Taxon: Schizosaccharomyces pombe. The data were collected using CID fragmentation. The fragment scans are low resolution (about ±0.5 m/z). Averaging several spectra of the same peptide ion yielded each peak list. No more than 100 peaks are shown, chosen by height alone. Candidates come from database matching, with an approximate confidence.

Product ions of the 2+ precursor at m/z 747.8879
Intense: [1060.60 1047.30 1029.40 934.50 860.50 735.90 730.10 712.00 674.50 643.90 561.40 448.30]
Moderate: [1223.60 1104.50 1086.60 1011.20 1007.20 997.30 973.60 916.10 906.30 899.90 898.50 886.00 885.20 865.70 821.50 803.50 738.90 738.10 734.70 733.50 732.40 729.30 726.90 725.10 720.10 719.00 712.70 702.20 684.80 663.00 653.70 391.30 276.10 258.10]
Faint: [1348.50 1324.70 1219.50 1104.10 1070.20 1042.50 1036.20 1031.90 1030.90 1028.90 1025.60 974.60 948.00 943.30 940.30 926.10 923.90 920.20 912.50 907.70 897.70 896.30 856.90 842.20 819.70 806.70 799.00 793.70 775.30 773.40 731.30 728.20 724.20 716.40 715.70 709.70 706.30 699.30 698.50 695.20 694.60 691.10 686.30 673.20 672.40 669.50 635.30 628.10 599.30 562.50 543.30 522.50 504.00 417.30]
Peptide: GITYSLDALLGDEK, 99%
Calculated mass: 1493.7613 Da
Share of listed intensity explained: 33%
Bonds covered: 10 of 13
Taxon: Schizosaccharomyces pombe
Fragment annotation:
276.10: y2
391.30: y3
448.30: y4
561.40: y5
674.50: y6
860.50: y8
973.60: y9
1060.60: y10
1223.60: y11
1324.70: y12
663.00: y12^2
635.30: b6
821.50: b8
934.50: b9
543.30: y5-H2O
417.30: b4-H2O
732.40: b7-H2O
803.50: b8-H2O
1086.60: b11-H2O
738.90: parent-H2O^2
562.50: y5 M+1
974.60: y9 M+1